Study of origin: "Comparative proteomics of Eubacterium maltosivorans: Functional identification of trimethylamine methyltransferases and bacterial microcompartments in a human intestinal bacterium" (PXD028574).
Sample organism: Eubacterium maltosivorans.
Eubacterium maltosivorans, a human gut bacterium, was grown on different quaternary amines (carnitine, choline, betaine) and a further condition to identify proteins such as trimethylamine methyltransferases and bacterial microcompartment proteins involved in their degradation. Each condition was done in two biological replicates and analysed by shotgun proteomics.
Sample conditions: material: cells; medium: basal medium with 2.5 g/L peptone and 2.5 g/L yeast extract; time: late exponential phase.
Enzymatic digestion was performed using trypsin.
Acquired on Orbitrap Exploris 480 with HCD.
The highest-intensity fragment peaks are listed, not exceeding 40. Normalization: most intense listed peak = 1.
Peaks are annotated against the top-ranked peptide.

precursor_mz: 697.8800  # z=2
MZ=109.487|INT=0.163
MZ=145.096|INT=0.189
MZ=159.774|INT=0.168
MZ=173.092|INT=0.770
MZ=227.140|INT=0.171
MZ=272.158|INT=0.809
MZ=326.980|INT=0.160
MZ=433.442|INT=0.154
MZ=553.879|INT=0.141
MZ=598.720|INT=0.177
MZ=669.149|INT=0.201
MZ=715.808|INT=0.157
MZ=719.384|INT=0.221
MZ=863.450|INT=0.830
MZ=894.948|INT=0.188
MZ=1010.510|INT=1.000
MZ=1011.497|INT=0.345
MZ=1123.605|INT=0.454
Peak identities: 145.096 a2, 173.092 b2, 272.158 b3, 719.384 y7, 863.450 y9, 1010.510 y10, 1123.605 y11
Rank 1: TAVLFGSGDSITVK [very likely, 90%]
Elemental formula: C62H103N15O21